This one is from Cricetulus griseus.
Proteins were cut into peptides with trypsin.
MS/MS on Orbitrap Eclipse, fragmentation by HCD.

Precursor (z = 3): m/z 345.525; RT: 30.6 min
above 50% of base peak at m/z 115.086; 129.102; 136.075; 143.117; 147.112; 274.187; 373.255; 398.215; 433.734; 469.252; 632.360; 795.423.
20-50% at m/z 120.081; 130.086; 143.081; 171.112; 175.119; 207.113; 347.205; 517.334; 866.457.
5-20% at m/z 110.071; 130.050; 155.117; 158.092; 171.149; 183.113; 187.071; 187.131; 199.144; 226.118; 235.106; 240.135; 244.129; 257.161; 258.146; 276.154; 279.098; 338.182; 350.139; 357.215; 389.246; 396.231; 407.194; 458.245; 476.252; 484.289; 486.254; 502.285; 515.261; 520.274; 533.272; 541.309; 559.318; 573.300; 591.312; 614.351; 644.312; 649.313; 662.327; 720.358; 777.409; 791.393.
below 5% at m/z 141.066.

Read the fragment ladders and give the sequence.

Precursor m/z = 345.525, charge = 3+, neutral mass = 1033.553 Da.

y series, C-terminal end first, starting from the mass of water plus a proton (19.018):
y1 175.119: +156.101 = R
y2 274.187: +99.068 = V
y3 373.255: +99.068 = V
y? 559.318: +186.063 = tentatively W, or A + D, or E + G, order unknown
Intact peptide (MH+) less the final y ion: 475.24 = residues left unassigned

b ladder as read from the N-terminus, with a proton (1.007) as the base:
b? 347.205: +346.198 = residues left unassigned
b? 476.252: +129.047 = E
b? 533.272: +57.020 = G

From b 533.272, y 373.255 and the neutral mass: 129.04 = E

Putting the steps together: (346.198 Da)EGEVVR. This is not a full sequence.

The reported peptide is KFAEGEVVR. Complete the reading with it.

346.198: KFA, 346.200 by calculation
Total: 1033.556 Da calculated, 1033.553 Da from the precursor.

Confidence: very high
Peaks accounted for: [(175.119, "y1"), (274.187, "y2"), (373.255, "y3"), (187.131, "y3^2"), (559.318, "y5"), (347.205, "b3"), (476.252, "b4"), (533.272, "b5"), (158.092, "y1-NH3"), (257.161, "y2-NH3"), (484.289, "y4-H2O"), (541.309, "y5-H2O"), (458.245, "b4-H2O"), (515.261, "b5-H2O"), (644.312, "b6-H2O"), (120.081, "imm. F")]
Apparently also in the isolation window: VAAYDKLEK/3 at m/z 346.19, with y1 147.112, b2 171.112, y2 276.154, y4 517.334, y5 632.360, y6 795.423, y7 866.457